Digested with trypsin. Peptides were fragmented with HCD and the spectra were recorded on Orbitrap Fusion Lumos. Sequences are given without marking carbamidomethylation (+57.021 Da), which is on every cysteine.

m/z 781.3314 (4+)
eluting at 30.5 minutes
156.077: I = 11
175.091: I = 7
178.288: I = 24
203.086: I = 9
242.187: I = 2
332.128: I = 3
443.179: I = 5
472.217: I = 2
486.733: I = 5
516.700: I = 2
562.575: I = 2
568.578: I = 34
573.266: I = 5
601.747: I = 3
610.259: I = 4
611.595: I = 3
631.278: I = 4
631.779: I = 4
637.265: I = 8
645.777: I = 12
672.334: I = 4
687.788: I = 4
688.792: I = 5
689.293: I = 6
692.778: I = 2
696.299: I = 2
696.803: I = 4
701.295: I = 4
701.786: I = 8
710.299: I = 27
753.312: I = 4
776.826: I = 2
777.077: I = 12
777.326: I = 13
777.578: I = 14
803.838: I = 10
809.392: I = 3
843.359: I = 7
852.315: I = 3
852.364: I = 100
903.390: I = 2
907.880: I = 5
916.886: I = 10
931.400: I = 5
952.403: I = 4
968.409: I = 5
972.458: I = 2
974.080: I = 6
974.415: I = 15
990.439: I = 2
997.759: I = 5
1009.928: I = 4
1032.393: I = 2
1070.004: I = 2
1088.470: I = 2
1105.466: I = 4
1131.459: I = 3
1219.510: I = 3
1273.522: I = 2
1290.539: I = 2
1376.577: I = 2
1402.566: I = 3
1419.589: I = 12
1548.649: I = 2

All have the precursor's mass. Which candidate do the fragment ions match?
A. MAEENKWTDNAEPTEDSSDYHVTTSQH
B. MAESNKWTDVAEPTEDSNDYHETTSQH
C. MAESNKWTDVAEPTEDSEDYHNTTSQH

Choose A, MAEENKWTDNAEPTEDSSDYHVTTSQH.

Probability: 99%
Peak assignments:
y15^2 852.364
y15^3 568.578
b12^2 710.299
y25^3 M+1 974.415
prec-NH3^4 M+2 777.578
prec-NH3^4 M+1 777.326
b12 1419.589
prec-NH3^4 777.077
b11^2 645.777
y1 156.077
y14^2 803.838
y16^2 916.886
b2 203.086
b12-NH3^2 701.786
b11-NH3^2 637.265
a2 175.091
y15-H2O^2 843.359
y25^3 974.080
y12^2 M+1 689.293
y5 573.266
y26^3 997.759
y12^2 688.792
y8^2 486.733
y16-H2O^2 907.880
internal-PTED 443.179
y6 672.334
y11^2 M+1 631.779
y11^2 631.278
y13^2 753.312
b10^2 610.259
b12-H2O^2 701.295
y17^2 952.403
b9 1105.466
b12-NH3 1402.566
b10-NH3^2 601.747
b3 332.128
b10 1219.510
y16^3 611.595
y7 809.392
y8 972.458
prec-H2O^4 776.826
b8 990.439
y4 472.217
b11-NH3 1273.522
y12 1376.577
b11 1290.539